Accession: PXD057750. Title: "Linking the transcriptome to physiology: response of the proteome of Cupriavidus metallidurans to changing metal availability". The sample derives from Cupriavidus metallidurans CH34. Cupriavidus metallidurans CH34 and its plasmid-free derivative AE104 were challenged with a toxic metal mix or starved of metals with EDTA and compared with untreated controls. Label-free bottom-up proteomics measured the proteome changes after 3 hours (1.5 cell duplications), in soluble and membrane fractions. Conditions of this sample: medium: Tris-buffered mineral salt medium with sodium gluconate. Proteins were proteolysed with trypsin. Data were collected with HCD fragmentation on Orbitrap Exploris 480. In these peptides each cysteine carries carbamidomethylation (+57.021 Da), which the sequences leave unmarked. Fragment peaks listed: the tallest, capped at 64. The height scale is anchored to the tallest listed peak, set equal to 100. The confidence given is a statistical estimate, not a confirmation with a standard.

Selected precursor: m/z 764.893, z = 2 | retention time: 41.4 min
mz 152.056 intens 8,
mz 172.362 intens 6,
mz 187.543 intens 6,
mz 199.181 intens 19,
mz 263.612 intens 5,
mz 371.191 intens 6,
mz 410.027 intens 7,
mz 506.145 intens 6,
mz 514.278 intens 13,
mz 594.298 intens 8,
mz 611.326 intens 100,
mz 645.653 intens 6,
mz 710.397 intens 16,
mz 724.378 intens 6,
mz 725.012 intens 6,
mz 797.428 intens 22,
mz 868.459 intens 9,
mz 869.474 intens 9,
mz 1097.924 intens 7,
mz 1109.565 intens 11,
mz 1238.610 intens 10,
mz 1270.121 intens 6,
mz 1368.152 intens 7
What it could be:
1) LIEGTM[+15.9949]ASVPPQGGR [good]
Chemical formula: C64H109N19O22S | Explained intensity: 69% | Bond coverage: 5 of 14 | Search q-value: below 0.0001 | Species: Cupriavidus metallidurans | Precursor neutral mass: 1527.771 Da | Residues whose order the peaks leave open: L1-T5, P10-R15
Fragment assignments: 611.326 is y6, 710.397 is y7, 797.428 is y8, 868.459 is y9, 514.278 is b5, 594.298 is y6-NH3, 1109.565 is y12-CH4SO, 1238.610 is y13-CH4SO, 199.181 is a2